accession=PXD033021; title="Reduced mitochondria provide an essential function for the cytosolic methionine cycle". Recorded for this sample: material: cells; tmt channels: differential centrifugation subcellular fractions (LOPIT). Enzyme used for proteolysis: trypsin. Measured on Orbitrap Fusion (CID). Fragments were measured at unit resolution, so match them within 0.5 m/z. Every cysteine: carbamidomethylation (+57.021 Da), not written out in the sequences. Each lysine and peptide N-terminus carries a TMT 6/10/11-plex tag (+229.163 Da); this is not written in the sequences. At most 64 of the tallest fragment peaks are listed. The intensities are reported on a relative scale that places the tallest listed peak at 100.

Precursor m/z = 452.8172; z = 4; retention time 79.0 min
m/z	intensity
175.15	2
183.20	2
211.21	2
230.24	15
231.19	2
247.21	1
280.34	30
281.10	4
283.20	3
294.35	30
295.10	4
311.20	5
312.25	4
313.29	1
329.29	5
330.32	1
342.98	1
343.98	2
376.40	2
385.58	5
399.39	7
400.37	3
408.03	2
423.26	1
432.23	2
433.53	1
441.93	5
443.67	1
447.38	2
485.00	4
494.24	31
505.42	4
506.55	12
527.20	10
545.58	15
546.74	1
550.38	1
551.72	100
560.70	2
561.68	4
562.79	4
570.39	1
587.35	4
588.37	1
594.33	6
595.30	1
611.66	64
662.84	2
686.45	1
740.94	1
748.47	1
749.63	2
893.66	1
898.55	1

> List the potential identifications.
- KPIIVLKPGR 0.99

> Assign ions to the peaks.
  175.15 y1+
  329.29 y3+
  506.55 y7++
  611.66 y9++
  587.35 b1+
  294.35 b1++
  399.39 b3++
  505.42 b5++
  494.24 b7+++
  545.58 b9+++
  311.20 y3-H2O+
  588.37 b1+ M+1

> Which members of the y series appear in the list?
y1, y3, y7 and y9.

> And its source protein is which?
Acetyl-CoA synthetase (PAPYR_6378, A0ABQ8UIG0), residues 237 to 246.

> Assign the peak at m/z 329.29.
Assignment for m/z 329.29: y3+, i.e. the last 3 residues (PGR), charge 1+.